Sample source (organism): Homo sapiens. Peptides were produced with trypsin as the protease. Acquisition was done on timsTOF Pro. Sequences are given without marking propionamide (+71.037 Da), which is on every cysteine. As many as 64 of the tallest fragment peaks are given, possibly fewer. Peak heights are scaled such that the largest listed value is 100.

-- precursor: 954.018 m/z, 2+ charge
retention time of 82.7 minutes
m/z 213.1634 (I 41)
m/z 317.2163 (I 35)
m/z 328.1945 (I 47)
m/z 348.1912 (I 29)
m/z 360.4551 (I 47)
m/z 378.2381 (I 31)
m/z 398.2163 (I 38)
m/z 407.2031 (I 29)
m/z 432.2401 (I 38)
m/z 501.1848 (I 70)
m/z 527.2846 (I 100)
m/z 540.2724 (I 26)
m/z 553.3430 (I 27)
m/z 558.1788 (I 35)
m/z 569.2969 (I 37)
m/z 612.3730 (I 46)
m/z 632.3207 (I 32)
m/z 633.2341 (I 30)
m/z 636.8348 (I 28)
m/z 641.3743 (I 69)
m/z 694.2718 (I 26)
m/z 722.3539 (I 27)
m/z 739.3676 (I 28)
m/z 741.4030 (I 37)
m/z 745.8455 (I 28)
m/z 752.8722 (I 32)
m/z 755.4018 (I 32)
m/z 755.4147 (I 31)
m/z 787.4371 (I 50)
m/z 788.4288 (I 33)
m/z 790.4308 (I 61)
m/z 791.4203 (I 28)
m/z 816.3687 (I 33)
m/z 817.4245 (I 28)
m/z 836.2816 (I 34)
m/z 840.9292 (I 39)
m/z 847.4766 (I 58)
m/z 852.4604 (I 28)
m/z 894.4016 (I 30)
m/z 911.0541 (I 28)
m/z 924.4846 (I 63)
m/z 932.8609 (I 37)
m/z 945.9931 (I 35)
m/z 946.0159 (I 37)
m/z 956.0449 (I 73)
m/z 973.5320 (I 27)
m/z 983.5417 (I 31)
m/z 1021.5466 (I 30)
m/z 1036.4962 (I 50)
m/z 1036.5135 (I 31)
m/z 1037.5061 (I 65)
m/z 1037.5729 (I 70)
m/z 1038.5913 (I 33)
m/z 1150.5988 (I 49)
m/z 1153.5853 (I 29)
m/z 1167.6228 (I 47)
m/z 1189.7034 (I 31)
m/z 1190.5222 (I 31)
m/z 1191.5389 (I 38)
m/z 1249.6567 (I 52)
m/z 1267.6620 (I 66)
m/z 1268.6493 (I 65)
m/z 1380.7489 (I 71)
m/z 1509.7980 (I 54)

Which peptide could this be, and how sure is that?
1. DVLAQITELHQNLDGLK - 99%

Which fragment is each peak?
317.2163 y_3 +GLK, 432.2401 y_4 +D, 787.4371 y_7 +QNL, 924.4846 y_8 +H, 1037.5729 y_9 +L, 1267.6620 y_11 +TE, 1380.7489 y_12 +I, 790.4308 y_14++ +AQ, 527.2846 b_5, 741.4030 b_7 +IT, 983.5417 b_9 +EL, 641.3743 y_6-H2O, 1249.6567 y_11-H2O, 852.4604 b_8-H2O

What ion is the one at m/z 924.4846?
The signal at m/z 924.4846 corresponds to y_8, namely the last 8 residues (HQNLDGLK), charge 1+.

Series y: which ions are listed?
y3, y4, y7, y8, y9, y11, y12 and y14.

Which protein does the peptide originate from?
Laminin subunit alpha-2 (LAMA2, P24043), residues 2050 to 2066.